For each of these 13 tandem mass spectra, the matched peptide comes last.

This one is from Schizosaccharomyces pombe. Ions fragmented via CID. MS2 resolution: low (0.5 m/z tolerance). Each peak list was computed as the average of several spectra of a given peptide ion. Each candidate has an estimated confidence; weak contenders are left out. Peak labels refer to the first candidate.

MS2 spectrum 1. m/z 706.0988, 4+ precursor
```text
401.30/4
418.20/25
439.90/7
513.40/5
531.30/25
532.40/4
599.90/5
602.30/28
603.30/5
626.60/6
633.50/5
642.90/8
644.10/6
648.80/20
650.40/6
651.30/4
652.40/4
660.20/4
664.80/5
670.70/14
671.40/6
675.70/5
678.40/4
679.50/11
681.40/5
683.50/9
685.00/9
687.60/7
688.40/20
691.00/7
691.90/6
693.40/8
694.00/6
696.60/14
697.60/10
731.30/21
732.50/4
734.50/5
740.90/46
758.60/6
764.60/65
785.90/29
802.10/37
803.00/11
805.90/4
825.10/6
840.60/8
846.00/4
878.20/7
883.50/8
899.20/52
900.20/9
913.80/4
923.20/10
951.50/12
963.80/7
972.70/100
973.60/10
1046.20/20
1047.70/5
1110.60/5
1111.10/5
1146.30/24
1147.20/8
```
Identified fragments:
mz,ion
418.20,y3
531.30,y4
532.40,y4 isotope
602.30,y5
603.30,y5 isotope
648.80,b17^3+
731.30,y6
740.90,b19^3+
764.60,b20^3+
785.90,b14^2+
802.10,b21^3+
899.20,b16^2+
972.70,b17^2+
1046.20,b18^2+
1110.60,b19^2+
1146.30,b20^2+
Proposed peptide: VVFIHGFGEHVNAYPEFFEALNER
Confidence: high
Other contenders: -
Chemical formula: C133H185N33O36 | Protein match: Putative monoglyceride lipase (mgl1, O94305)

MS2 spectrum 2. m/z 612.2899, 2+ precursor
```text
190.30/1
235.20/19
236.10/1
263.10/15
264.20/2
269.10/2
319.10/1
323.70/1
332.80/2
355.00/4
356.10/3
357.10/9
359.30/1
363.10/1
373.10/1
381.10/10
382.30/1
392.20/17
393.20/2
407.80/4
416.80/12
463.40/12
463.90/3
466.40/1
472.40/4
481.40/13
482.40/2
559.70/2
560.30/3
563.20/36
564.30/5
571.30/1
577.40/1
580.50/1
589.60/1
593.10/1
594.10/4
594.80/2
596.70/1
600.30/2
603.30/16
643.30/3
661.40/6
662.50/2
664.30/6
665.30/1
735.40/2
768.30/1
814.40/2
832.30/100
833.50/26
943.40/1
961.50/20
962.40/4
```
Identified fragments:
mz,ion
235.20,a2
263.10,b2
392.20,b3
393.20,b3 isotope
407.80,y8-18^2+
416.80,y8^2+
481.40,y9^2+
560.30,b5
563.20,y5
564.30,y5 isotope
603.30,prec-18^2+
643.30,b6-18
661.40,b6
662.50,b6 isotope
664.30,y6
665.30,y6 isotope
832.30,y8
961.50,y9
962.40,y9 isotope
Proposed peptide: YVEPATPM[+15.9949]SGR
Confidence: very high
Other contenders: -
Chemical formula: C52H82N14O18S | Protein match: SRP-independent targeting protein 3 homolog (pho88, O42940)

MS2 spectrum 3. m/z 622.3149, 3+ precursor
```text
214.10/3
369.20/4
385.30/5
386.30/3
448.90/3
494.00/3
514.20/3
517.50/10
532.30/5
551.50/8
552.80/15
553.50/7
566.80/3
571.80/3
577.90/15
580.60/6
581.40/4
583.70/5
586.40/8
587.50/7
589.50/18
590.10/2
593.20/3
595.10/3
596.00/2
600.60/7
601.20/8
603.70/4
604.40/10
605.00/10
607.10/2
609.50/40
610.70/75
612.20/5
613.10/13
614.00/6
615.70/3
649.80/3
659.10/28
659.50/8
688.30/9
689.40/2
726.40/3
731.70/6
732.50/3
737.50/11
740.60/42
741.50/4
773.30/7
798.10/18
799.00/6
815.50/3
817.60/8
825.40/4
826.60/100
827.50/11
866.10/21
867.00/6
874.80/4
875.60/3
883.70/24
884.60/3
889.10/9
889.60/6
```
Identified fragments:
mz,ion
214.10,b2
385.30,y3
448.90,y8^2+
514.20,y4
517.50,y9^2+
551.50,y15^3+
552.80,y10^2+
589.50,b11^2+ or y16^3+
609.50,y11^2+
659.10,y12^2+
688.30,y6
689.40,y6 isotope
740.60,y13^2+
798.10,y14^2+
825.40,y7
826.60,y15^2+
883.70,y16^2+
Proposed peptide: VNGDYVLAHAHSSELPR
Confidence: very high
Other contenders: -
Chemical formula: C81H125N25O26

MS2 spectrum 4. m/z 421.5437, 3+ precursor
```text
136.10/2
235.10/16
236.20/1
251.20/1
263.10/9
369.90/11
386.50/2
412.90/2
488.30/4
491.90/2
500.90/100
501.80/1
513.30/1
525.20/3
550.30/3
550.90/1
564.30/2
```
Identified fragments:
mz,ion
235.10,a2
263.10,b2
369.90,y6^2+
488.30,y4
500.90,y8^2+
525.20,b4
550.30,y9^2+
Proposed peptide: YVFDLHPTDR
Confidence: high
Other contenders: -
Chemical formula: C58H83N15O17 | Protein match: Probable acetyl-coenzyme A synthetase (SPCC191.02c, P78773)

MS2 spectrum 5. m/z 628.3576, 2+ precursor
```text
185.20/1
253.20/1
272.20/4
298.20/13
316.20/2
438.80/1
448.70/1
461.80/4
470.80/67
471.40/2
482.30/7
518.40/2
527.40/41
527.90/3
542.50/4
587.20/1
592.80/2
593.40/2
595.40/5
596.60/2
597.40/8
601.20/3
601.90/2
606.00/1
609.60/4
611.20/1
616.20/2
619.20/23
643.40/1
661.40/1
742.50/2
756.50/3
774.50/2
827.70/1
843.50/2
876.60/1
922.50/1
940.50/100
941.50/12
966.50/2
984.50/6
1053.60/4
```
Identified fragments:
mz,ion
272.20,y2
298.20,b3-18
461.80,y8-18^2+
470.80,y8^2+
482.30,y4
527.40,y9^2+
595.40,y5
596.60,y5 isotope
619.20,prec-18^2+
742.50,y6
756.50,b7-18
940.50,y8
941.50,y8 isotope
984.50,b9
Proposed peptide: TTIPTM[+15.9949]LPIPR
Confidence: very high
Other contenders: -
Chemical formula: C56H98N14O16S | Protein match: Vigilin 1 (vgl1, O59810)

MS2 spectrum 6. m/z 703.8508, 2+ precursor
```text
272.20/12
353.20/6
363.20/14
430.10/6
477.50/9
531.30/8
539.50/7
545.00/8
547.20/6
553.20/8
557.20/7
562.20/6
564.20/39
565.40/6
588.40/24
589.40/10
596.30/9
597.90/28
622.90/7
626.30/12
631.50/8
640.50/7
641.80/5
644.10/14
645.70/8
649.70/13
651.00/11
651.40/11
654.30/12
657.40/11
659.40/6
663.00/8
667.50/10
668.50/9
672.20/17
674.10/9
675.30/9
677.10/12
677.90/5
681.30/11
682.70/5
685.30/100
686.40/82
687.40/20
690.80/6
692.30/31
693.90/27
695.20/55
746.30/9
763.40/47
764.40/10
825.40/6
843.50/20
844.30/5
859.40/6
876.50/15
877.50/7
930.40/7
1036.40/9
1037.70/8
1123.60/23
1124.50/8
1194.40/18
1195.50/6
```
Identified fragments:
mz,ion
353.20,b4-18
363.20,y3
531.30,b5
547.20,y5-17
562.20,y10^2+
564.20,y5
597.90,y11^2+
626.30,b6-18
654.30,y12^2+
692.30,y6
695.20,prec-18^2+
746.30,y7-17
763.40,y7
764.40,y7 isotope
825.40,b8-18
843.50,b8
859.40,y8-17
876.50,y8
877.50,y8 isotope
930.40,b9
1036.40,y9
1123.60,y10
1124.50,y10 isotope
Proposed peptide: VLASC[+57.0215]IAQSNSEK
Confidence: very high
Other contenders: -
Chemical formula: C57H99N17O22S | Protein match: Protein kinase C-like 1 (pck1, P36582)

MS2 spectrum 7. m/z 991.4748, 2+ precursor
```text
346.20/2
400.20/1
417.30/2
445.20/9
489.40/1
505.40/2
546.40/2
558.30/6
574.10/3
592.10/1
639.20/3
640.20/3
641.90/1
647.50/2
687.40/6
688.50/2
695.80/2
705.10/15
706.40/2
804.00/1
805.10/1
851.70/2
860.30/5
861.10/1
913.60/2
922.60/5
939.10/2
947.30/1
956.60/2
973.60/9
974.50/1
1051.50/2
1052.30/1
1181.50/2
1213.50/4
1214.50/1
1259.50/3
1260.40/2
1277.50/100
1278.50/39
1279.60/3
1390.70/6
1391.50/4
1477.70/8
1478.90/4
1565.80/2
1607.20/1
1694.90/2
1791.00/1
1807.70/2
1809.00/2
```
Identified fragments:
mz,ion
417.30,y3
505.40,b4
546.40,y4
639.20,y10^2+
687.40,b6-18
688.50,b6-18 isotope
695.80,y11^2+
705.10,b6
860.30,y14^2+
922.60,y7
1051.50,y8
1052.30,y8 isotope
1259.50,y10-18
1260.40,y10-18 isotope
1277.50,y10
1278.50,y10 isotope
1390.70,y11
1391.50,y11 isotope
1477.70,y12
1565.80,b13
1807.70,b15
Proposed peptide: YVIESLPEEM[+15.9949]QTEELR
Confidence: very high
Other contenders: -
Chemical formula: C85H136N20O32S | Protein match: Mitochondrial escape protein 2 (yme2, O94689)

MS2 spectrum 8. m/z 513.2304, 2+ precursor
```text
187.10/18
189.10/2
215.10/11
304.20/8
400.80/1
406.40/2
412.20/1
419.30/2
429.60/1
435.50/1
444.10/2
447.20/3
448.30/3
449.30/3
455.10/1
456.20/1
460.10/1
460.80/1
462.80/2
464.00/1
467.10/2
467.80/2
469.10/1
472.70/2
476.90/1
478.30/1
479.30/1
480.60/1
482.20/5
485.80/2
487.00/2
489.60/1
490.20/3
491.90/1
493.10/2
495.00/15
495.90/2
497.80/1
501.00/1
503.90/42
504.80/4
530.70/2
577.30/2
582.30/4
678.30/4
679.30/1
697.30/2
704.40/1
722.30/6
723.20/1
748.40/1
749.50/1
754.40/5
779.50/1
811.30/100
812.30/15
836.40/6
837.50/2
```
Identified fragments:
mz,ion
187.10,a2
215.10,b2
304.20,y2
444.10,b5
462.80,y8^2+
503.90,prec-18^2+
582.30,y4
697.30,y5
722.30,b7
723.20,b7 isotope
754.40,y6
811.30,y7
812.30,y7 isotope
Proposed peptide: TLGGDYDER
Confidence: very high
Other contenders: -
Chemical formula: C42H64N12O18 | Protein match: Prohibitin-2 (phb2, O94550)

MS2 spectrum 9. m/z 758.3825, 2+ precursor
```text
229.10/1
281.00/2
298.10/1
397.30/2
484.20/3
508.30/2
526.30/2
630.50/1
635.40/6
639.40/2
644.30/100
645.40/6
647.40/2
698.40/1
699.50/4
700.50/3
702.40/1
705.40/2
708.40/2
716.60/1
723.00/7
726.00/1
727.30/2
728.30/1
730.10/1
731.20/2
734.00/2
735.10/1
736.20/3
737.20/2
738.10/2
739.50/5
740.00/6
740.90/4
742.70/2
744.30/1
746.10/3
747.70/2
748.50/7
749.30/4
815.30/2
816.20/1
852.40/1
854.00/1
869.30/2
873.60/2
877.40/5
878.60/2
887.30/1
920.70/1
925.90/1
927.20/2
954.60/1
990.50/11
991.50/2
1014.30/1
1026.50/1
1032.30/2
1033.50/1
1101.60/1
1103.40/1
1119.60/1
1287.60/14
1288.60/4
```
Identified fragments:
mz,ion
484.20,y4
508.30,b5-18
635.40,y11-18^2+
639.40,b6
644.30,y11^2+
647.40,y5
748.50,y6
869.30,b8
877.40,y7
878.60,y7 isotope
990.50,y8
991.50,y8 isotope
1287.60,y11
1288.60,y11 isotope
Proposed peptide: VEPSILETYSSYK
Confidence: very high
Other contenders: -
Chemical formula: C69H106N14O24 | Protein match: Uncharacterized protein C962.01 (SPCC962.01, O14065)

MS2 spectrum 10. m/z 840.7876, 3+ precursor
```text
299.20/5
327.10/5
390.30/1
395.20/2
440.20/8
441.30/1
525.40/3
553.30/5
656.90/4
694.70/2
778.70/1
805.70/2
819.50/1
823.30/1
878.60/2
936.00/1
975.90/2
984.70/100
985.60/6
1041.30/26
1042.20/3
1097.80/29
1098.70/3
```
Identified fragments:
mz,ion
299.20,a2
327.10,b2
440.20,b3
441.30,b3 isotope
525.40,a4
553.30,b4
656.90,y18^3+
694.70,y19^3+
984.70,y18^2+
1041.30,y19^2+
1097.80,y20^2+
Proposed peptide: YYILPDSLPLDTLLIDDSTKPK
Confidence: high
Other contenders: -
Chemical formula: C117H186N24O37 | Protein match: Small nuclear ribonucleoprotein Sm D1 (smd1, O42661)

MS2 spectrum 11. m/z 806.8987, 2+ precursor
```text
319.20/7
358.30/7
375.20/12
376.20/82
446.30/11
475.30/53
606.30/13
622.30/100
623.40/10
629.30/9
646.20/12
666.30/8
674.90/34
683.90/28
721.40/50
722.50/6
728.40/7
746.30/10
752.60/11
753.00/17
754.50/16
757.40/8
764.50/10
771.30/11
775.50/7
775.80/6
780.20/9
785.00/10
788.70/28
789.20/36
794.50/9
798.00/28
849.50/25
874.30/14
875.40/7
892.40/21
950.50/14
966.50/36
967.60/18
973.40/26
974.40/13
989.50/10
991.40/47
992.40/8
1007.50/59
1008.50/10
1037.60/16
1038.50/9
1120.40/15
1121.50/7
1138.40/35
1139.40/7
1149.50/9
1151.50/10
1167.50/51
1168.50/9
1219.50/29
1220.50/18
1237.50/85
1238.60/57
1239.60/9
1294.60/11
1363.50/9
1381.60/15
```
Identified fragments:
mz,ion
319.20,y3
375.20,b3
376.20,y4
446.30,b4
475.30,y5
606.30,b5
622.30,y6
623.40,y6 isotope
646.20,b6-17
683.90,y13^2+
721.40,y7
722.50,y7 isotope
746.30,b7-18
757.40,y14^2+
798.00,prec-18^2+
849.50,y8
874.30,b8-18
892.40,b8
950.50,y9
973.40,b9-18
989.50,y10-18
991.40,b9
992.40,b9 isotope
1007.50,y10
1008.50,y10 isotope
1138.40,b10
1139.40,b10 isotope
1149.50,y11-18
1167.50,y11
1168.50,y11 isotope
1219.50,b11-18
1220.50,b11-18 isotope
1237.50,b11
1238.60,y12
1239.60,y12 isotope
1294.60,b12
1381.60,b13
Proposed peptide: VFQAC[+57.0215]GTQVFVGSGR
Confidence: very high
Other contenders: -
Chemical formula: C70H109N21O21S | Protein match: Uba3-binding protein but2 (but2, P87167)

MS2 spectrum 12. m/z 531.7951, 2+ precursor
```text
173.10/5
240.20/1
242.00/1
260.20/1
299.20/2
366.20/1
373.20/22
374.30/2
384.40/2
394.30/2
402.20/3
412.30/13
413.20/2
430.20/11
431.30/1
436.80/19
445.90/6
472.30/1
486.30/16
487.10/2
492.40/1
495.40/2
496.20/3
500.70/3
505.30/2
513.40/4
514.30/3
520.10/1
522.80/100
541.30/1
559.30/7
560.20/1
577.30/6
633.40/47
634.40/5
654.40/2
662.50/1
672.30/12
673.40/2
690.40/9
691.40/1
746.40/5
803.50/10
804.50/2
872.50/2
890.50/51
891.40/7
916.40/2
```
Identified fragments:
mz,ion
173.10,b2
299.20,b4-18
373.20,y3
374.30,y3 isotope
412.30,b5-18
413.20,b5-18 isotope
430.20,b5
431.30,b5 isotope
436.80,y8-18^2+
445.90,y8^2+
486.30,y4
487.10,y4 isotope
522.80,prec-18^2+
559.30,b6-18
560.20,b6-18 isotope
577.30,b6
633.40,y5
634.40,y5 isotope
672.30,b7-18
673.40,b7-18 isotope
690.40,b7
691.40,b7 isotope
746.40,y6
803.50,y7
804.50,y7 isotope
890.50,y8
891.40,y8 isotope
916.40,b9
Proposed peptide: TASGIFLPEK
Confidence: very high
Other contenders: -
Chemical formula: C49H79N11O15 | Protein match: 10 kDa heat shock protein, mitochondrial (hsp10, O59804)

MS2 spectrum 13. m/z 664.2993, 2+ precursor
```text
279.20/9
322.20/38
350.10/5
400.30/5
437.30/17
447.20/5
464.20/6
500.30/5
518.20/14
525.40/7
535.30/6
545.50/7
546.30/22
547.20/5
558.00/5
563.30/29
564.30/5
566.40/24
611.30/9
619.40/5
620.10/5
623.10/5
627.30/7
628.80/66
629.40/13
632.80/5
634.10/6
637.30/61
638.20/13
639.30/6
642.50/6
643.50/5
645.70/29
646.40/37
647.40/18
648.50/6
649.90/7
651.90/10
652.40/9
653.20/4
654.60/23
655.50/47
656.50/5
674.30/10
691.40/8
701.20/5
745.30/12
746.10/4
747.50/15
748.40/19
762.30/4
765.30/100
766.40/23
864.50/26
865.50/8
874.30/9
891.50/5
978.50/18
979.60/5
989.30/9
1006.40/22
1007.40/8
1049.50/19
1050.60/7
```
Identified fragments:
mz,ion
279.20,b2
322.20,y2 or a3
350.10,b3
437.30,y3
447.20,b4-17
464.20,b4
525.40,y9^2+
535.30,a5
546.30,b5-17
547.20,b5-17 isotope
563.30,b5
564.30,b5 isotope
566.40,y4
619.40,y5-18
637.30,y5
638.20,y5 isotope
655.50,prec-18^2+
674.30,b6-17
691.40,b6
745.30,b7-17
748.40,y6-17
762.30,b7
765.30,y6
766.40,y6 isotope
864.50,y7
865.50,y7 isotope
874.30,b8-17
891.50,b8
978.50,y8
979.60,y8 isotope
1006.40,b9
1007.40,b9 isotope
1049.50,y9
1050.60,y9 isotope
Proposed peptide: YDANVQAEDFR
Confidence: very high
Other contenders: -
Chemical formula: C57H82N16O21 | Protein match: Vacuolar import and degradation protein 27 (vid27, Q1MTR3)